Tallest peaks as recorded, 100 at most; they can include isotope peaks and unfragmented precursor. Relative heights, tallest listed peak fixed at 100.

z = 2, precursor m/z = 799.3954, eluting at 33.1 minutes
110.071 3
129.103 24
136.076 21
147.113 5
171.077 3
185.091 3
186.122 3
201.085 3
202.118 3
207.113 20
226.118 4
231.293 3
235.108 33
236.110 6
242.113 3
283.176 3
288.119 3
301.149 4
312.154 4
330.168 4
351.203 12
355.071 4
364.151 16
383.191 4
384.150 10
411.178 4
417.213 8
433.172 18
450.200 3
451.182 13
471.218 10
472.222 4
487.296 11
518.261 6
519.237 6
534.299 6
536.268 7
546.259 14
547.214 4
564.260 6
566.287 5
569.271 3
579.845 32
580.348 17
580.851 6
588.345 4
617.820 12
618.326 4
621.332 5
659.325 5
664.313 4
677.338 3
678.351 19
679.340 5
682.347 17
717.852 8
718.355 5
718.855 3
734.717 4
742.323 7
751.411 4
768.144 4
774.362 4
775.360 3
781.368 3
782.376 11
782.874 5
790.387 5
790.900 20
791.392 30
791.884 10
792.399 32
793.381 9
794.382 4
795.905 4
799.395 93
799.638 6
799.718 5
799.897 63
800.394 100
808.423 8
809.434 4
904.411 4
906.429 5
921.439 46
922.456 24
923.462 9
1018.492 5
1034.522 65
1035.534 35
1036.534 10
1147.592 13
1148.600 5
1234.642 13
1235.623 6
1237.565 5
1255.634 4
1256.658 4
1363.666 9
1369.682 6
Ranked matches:
1. YAESILENGSSSGRK [99%]
Formula: C66H108N20O26
Monoisotopic mass: 1596.7744 Da
Bonds covered: 11 of 14
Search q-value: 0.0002
Protein: HECT domain E3 ubiquitin protein ligase 4 (Hectd4, E9Q2E4)
Location: 2128-2142
Organism: Mus musculus
Precursor neutral mass: 1596.776 Da
Ion assignments:
| m/z | ion |
|---|---|
| 129.103 | y1-H2O |
| 136.076 | Y immonium |
| 147.113 | y1 |
| 201.085 | int(AE) |
| 207.113 | a2 |
| 235.108 | b2 |
| 236.110 | b2 iso1 |
| 288.119 | int(AES) |
| 312.154 | int(ESI-H2O) |
| 330.168 | int(ESI) |
| 364.151 | b3 |
| 433.172 | b4-H2O |
| 451.182 | b4 |
| 534.299 | y5 |
| 536.268 | a5 |
| 546.259 | b5-H2O |
| 564.260 | b5 |
| 617.820 | y12 2+ |
| 618.326 | y12 2+ iso1 |
| 621.332 | y6 |
| 677.338 | b6 |
| 678.351 | y7 |
| 682.347 | y13 2+ |
| 717.852 | y14 2+ |
| 718.355 | y14 2+ iso1 |
| 718.855 | y14 2+ iso2 |
| 790.387 | precursor-H2O 2+ |
| 792.399 | y8 |
| 799.395 | precursor 2+ |
| 799.897 | precursor 2+ iso1 |
| 800.394 | precursor 2+ iso2 |
| 904.411 | y9-NH3 |
| 921.439 | y9 |
| 1034.522 | y10 |
| 1035.534 | y10 iso1 |
| 1036.534 | y10 iso2 |
| 1147.592 | y11 |
| 1148.600 | y11 iso1 |
| 1234.642 | y12 |
| 1363.666 | y13 |

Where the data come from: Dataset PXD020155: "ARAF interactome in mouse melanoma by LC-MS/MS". Origin (species): Mus musculus. Experimental condition: strain: NRAS-mutated mouse melanoma cells; material: cultured melanoma cells; medium: HAM F-12 with 10% fetal bovine serum; extract: anti-ARAF immunoprecipitation, on-bead tryptic digest. Protease: trypsin. The spectra come from Q Exactive HF-X, and fragmentation was by HCD.